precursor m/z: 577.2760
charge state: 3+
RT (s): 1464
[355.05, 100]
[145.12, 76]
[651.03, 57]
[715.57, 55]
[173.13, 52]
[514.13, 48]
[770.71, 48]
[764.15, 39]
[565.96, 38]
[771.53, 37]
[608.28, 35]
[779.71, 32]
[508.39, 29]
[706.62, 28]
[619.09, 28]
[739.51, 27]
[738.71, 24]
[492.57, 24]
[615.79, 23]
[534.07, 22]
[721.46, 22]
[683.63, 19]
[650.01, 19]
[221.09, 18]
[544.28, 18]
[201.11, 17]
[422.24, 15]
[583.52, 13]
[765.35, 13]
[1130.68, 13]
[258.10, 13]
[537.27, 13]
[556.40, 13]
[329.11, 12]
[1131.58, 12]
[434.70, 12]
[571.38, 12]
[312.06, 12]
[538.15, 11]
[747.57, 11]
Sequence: TAQEAVDFM[Oxidation]IADM[Oxidation]KK (99%)
Mods: oxidation on M9 and oxidation on M13
Formula: C73H120N18O26S2
Theoretical neutral mass: 1728.8063 Da
Error: -0.1 ppm
Intensity explained: 46%
Bonds covered: 10 of 14
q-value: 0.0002
Source protein: Extracellular solute-binding protein family 1 (Ccel_2112, B8I424)
Location: 429-443
Protein's organism: Ruminiclostridium cellulolyticum
Matched peaks:
- 145.12: a2
- 173.13: b2
- 422.24: y3
- 434.70: y7 2+ or y11 3+
- 508.39: y8 2+
- 537.27: y4
- 565.96: y9 2+
- 571.38: prec-H2O 3+
- 608.28: y5
- 615.79: y10 2+
- 651.03: y11 2+
- 706.62: y12-H2O 2+
- 715.57: y12 2+
- 721.46: y6
- 779.71: y13 2+
- 1130.68: y9

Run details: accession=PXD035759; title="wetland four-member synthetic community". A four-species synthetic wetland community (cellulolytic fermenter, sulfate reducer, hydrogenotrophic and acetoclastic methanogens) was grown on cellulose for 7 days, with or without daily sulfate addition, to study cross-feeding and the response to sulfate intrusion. Sample conditions: organism: Ruminiclostridium cellulolyticum + Desulfovibrio vulgaris + Methanospirillum hungatei + Methanosaeta concilii; strain: H10 + Hildenborough + JF-1 + GP6; material: cells (quad-culture cell pellet); medium: modified VM medium with 10 g/L cellulose. Proteolysis: trypsin. Fragment spectra were generated by HCD and measured on LTQ Orbitrap Elite. Fragment tolerance: 0.5 m/z.